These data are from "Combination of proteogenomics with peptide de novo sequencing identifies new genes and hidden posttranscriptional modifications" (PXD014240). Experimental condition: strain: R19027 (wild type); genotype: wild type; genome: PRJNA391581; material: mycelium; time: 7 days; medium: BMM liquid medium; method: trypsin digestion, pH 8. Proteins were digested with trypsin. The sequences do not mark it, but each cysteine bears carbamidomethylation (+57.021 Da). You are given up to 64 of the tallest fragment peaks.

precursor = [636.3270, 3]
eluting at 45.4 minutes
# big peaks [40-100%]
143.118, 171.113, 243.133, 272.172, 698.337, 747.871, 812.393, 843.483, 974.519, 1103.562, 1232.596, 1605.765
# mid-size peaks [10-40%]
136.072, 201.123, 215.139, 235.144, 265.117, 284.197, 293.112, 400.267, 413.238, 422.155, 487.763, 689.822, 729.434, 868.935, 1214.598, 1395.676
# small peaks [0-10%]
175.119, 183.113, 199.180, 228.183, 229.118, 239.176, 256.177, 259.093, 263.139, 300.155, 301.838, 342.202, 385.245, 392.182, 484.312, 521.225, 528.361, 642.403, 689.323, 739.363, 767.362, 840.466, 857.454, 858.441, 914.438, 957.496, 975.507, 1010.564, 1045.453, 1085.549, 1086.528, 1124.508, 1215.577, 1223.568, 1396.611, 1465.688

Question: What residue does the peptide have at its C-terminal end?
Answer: Arginine [R].

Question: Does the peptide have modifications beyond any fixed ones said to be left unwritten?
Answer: No modifications to list.

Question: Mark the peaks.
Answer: y11^2 = 698.34, y12^2 = 747.87, y10 = 1232.60, y9 = 1103.56, y13^2 = 812.39, a2 = 143.12, int(LE) = 243.13, y13-18 = 1605.77, y2 = 272.17, y8 = 974.52, b2 = 171.11, y7 = 843.48, y14^2 = 868.94, b3 = 284.20, y3 = 400.27, y10-18 = 1214.60, int(LE-28) = 215.14, y11 = 1395.68, y6 = 729.43, int(YE) = 293.11, b4 = 413.24, int(EV-28) = 201.12, int(VY-28) = 235.14, int(YE-28) = 265.12, y11-17^2 = 689.82, int(YEE) = 422.16, y8^2 = 487.76, int(LEV) = 342.20, y1 = 175.12, y5 = 642.40, y4 = 528.36, int(EV) = 229.12, y9-17 = 1086.53, int(VY) = 263.14, a4 = 385.25, y9-18 = 1085.55, y10-17 = 1215.58, int(EVY) = 392.18, y8-17 = 957.50, int(EE) = 259.09, y12-17^2 = 739.36, int(EVYE) = 521.23

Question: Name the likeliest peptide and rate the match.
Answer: GLLEVYEEMNSNKKPR
Probability: 0.99

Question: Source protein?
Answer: BTB domain-containing protein (SMACR_07310, A0A8S8ZHR1), residues 264 to 279.

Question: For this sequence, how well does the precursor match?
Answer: Calculated m/z 636.3279 implies an error of -1.4 ppm.

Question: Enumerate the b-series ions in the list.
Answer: b2, b3 and b4.